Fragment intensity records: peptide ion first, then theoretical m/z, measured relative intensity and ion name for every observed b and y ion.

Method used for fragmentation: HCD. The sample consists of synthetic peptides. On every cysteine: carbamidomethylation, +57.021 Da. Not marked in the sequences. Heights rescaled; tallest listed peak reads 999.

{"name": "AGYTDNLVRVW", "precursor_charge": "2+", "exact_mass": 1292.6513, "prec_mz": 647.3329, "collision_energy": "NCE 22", "peak_list": [[129.066, 20, "b2"], [205.097, 529, "y1"], [292.129, 220, "b3"], [304.166, 440, "y2"], [393.177, 200, "b4"], [460.267, 999, "y3"], [495.754, 619, "b9++"], [501.772, 100, "y8++"], [508.204, 150, "b5"], [545.288, 270, "b10++"], [559.335, 819, "y4"], [583.304, 300, "y9++"], [611.814, 50, "y10++"], [622.247, 70, "b6"], [672.419, 260, "y5"], [735.331, 210, "b7"], [786.462, 320, "y6"], [834.399, 200, "b8"], [901.489, 500, "y7"], [990.500, 430, "b9"], [1002.537, 559, "y8"], [1089.569, 519, "b10"], [1165.600, 30, "y9"], [1222.621, 20, "y10"]]}

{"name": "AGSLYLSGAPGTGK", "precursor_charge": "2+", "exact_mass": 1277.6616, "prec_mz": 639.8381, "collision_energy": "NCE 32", "peak_list": [[129.066, 20, "b2"], [147.113, 10, "y1"], [204.134, 50, "y2"], [216.098, 230, "b3"], [305.182, 50, "y3"], [329.182, 120, "b4"], [362.203, 30, "y4"], [459.256, 999, "y5"], [492.245, 110, "b5"], [530.293, 110, "y6"], [587.315, 330, "y7"], [605.329, 20, "b6"], [674.347, 799, "y8"], [692.361, 10, "b7"], [787.431, 629, "y9"], [950.494, 460, "y10"], [1063.578, 30, "y11"]]}

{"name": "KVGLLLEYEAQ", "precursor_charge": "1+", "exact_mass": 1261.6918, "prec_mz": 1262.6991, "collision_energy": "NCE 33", "peak_list": [[147.076, 120, "y1"], [218.114, 130, "y2"], [228.171, 40, "b2"], [285.192, 60, "b3"], [347.156, 30, "y3"], [398.276, 290, "b4"], [510.219, 130, "y4"], [511.360, 769, "b5"], [624.444, 799, "b6"], [752.346, 60, "y6"], [753.487, 999, "b7"], [916.550, 589, "b8"], [1045.593, 739, "b9"], [1116.630, 609, "b10"]]}

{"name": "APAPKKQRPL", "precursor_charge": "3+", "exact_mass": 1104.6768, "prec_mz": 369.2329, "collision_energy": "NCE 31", "peak_list": [[169.097, 290, "b2"], [229.155, 80, "y2"], [385.256, 320, "y3"], [433.782, 999, "y7++"], [469.301, 589, "y8++"], [513.314, 330, "y4"], [517.827, 70, "y9++"], [641.409, 709, "y5"], [769.504, 340, "y6"], [866.557, 230, "y7"]]}

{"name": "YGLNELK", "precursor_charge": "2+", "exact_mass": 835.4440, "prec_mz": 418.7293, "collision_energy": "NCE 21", "peak_list": [[147.113, 110, "y1"], [221.092, 270, "b2"], [260.197, 140, "y2"], [308.687, 30, "y5++"], [334.176, 40, "b3"], [389.239, 30, "y3"], [448.219, 10, "b4"], [503.282, 220, "y4"], [577.262, 50, "b5"], [616.366, 370, "y5"], [673.388, 999, "y6"], [690.346, 20, "b6"]]}

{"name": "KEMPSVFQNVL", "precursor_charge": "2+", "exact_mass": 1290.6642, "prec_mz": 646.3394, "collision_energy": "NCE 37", "peak_list": [[132.102, 160, "y1"], [231.170, 190, "y2"], [258.145, 110, "b2"], [389.185, 360, "b3"], [410.207, 30, "b7++"], [474.236, 30, "b8++"], [486.238, 20, "b4"], [531.258, 30, "b9++"], [573.270, 130, "b5"], [672.339, 999, "b6"], [819.407, 410, "b7"], [947.466, 500, "b8"], [1061.508, 420, "b9"]]}